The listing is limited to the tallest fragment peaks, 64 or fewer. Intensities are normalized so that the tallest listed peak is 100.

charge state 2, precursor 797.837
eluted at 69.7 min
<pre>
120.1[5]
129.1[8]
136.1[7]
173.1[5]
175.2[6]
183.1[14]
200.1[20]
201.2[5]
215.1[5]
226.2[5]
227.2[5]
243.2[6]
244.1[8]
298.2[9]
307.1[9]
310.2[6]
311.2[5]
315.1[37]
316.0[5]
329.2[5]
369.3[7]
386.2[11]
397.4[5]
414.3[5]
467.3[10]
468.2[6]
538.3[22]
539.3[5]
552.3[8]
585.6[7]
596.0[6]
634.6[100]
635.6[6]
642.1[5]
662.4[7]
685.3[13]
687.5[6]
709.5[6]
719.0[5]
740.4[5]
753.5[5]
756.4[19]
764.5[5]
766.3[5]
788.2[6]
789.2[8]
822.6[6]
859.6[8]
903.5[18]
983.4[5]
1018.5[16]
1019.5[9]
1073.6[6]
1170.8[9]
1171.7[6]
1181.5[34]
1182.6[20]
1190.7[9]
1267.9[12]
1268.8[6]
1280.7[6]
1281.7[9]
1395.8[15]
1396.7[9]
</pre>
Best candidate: AQDVYDFAFAC[Carbamidomethyl]C[Carbamidomethyl]K
Posterior probability: 0.99
Lower-ranked matches: none
Chemical formula: C70H99N17O22S2 | Backbone bonds with an ion: 10 of 12 | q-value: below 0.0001 | Precursor neutral mass: 1593.659 Da | Residues the ladder does not order: A1-Q2, C12-K13
Fragment matches: 120.1 = imm F, 129.1 = y1-H2O, 136.1 = imm Y, 183.1 = b2-NH3, 200.1 = b2, 298.2 = b3-NH3, 307.1 = y2, 315.1 = b3, 386.2 = a4, 397.4 = b4-NH3, 414.3 = b4, 467.3 = y3, 538.3 = y4, 539.3 = y4 iso1, 685.3 = y5, 756.4 = y6, 789.2 = precursor-H2O++, 903.5 = y7, 1018.5 = y8, 1019.5 = y8 iso1, 1181.5 = y9, 1182.6 = y9 iso1, 1280.7 = y10, 1395.8 = y11, 1396.7 = y11 iso1

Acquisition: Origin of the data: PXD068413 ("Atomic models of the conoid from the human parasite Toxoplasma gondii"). Sample: Toxoplasma gondii. Isolated conoid preparation run on 12% Bis-Tris SDS-PAGE, lanes cut into three sections and pooled, in-gel trypsin digestion; 2 h gradient on C18 CSH nanocolumn, Orbitrap Eclipse OT-IT-HCD. Protein cleavage by trypsin. The mass spectrometer was Orbitrap Eclipse. The fragment scans are low resolution (about ±0.5 m/z).